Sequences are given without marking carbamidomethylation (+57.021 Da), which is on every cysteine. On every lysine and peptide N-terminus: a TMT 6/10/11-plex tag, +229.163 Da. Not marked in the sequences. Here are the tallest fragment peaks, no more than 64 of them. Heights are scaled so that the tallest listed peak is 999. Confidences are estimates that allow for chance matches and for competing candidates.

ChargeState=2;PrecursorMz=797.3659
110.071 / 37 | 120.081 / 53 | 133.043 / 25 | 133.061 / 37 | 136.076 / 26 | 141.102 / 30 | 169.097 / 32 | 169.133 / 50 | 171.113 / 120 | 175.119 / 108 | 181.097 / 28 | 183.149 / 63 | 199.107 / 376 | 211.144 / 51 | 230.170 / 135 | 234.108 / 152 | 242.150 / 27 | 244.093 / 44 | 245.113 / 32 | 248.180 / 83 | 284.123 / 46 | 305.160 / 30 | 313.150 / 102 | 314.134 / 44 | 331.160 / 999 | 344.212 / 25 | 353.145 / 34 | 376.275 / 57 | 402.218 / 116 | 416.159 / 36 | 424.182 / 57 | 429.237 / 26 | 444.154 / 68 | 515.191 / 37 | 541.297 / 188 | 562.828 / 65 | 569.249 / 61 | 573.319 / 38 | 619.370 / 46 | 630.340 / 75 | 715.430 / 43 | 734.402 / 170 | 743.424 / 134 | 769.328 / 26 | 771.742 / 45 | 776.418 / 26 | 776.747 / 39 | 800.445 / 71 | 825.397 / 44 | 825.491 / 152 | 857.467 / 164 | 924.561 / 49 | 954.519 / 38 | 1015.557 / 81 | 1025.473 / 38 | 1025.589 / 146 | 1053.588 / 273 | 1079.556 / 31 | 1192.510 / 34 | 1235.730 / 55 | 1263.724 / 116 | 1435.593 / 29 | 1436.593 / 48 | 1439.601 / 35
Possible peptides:
- GDFFEAESCFR (highly likely, 90%)
Modified residues: only the fixed ones | Molecular formula: C68[13C]4H101N16[15N]O22S | Precursor mass error: +2.5 ppm | Explained intensity: 12% | Bonds covered: 4 of 10 | Protein: Tetratricopeptide repeat protein (DQK91_19610, A0A6P1ZFD9) | Position in protein: 40-50 | Precursor neutral mass: 1592.717 Da | Order taken from the database: G1-D2, F3-E5, A6-E7, S8-F10
Assigned peaks: 175.119 = y1; 569.249 = y4; 769.328 = y6; 1192.510 = y9; 402.218 = b2; 825.397 = b5; 1025.473 = b7; 305.160 = y2-NH3; 120.081 = immonium F; 133.043 = immonium C(cam); 230.170 = intact tag

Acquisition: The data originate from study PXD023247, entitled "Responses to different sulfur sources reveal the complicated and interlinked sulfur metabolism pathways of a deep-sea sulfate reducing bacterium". Source organism: Oceanidesulfovibrio marinus. Experimental condition: run type: fraction series; strain: CS1; material: cells. Proteolysis: trypsin. Data were collected with HCD fragmentation on Q Exactive Plus.